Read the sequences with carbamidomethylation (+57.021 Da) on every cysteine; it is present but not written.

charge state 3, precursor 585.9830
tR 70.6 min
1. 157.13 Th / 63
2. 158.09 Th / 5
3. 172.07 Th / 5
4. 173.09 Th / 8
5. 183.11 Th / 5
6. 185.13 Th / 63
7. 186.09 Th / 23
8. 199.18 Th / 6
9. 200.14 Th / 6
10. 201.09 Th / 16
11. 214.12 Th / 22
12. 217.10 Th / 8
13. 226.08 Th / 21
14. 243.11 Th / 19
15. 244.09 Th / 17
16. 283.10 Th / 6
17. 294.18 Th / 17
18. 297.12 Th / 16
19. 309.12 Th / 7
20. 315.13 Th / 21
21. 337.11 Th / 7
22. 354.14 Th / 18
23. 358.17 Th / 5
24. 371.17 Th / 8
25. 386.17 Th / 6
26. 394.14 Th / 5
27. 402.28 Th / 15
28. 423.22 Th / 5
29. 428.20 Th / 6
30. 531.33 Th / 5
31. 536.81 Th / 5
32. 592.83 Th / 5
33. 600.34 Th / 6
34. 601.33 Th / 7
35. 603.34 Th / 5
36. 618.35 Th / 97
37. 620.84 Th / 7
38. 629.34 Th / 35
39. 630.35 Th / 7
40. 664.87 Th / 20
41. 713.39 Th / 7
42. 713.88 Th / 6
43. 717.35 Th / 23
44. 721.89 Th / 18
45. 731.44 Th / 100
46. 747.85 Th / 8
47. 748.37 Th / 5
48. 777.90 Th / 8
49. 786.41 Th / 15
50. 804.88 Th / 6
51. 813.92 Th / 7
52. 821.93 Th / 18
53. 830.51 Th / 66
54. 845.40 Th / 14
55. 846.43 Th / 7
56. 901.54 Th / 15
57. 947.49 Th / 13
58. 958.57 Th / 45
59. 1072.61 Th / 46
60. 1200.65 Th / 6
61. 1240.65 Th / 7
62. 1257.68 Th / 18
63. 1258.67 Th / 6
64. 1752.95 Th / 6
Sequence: IAENAGQNGAVISERVK
Confidence: 0.99
Calculated monoisotopic mass: 1754.9275 Da
Share of listed intensity explained: 77%
Cleavages seen: 13 of 16
Peak assignments: 402.28 = y3+; 531.33 = y4+; 618.35 = y5+; 731.44 = y6+; 830.51 = y7+; 901.54 = y8+; 958.57 = y9+; 1072.61 = y10+; 536.81 = y10++; 1257.68 = y12+; 629.34 = y12++; 664.87 = y13++; 721.89 = y14++; 786.41 = y15++; 821.93 = y16++; 185.13 = b2+; 600.34 = y5-H2O+; 601.33 = y5-NH3+; 1240.65 = y12-NH3+; 620.84 = y12-NH3++; 777.90 = y15-NH3++; 157.13 = a2+; 158.09 = int(NA-CO); 172.07 = int(NG); 173.09 = int(AE-CO); 186.09 = int(NA); 201.09 = int(AE); 226.08 = int(EN-H2O); 243.11 = int(QN); 244.09 = int(EN); 297.12 = int(AEN-H2O); 315.13 = int(AEN); 371.17 = int(NAGQ); 386.17 = int(AENA)

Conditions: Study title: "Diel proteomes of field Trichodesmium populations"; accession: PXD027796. Experimental condition: organism: Trichodesmium; material: colonies of mixed morphology; setting: open ocean surface, subtropical Atlantic; extract: SDS protein extract, tryptic digest. Digest: trypsin. Analysis was carried out on Q Exactive HF.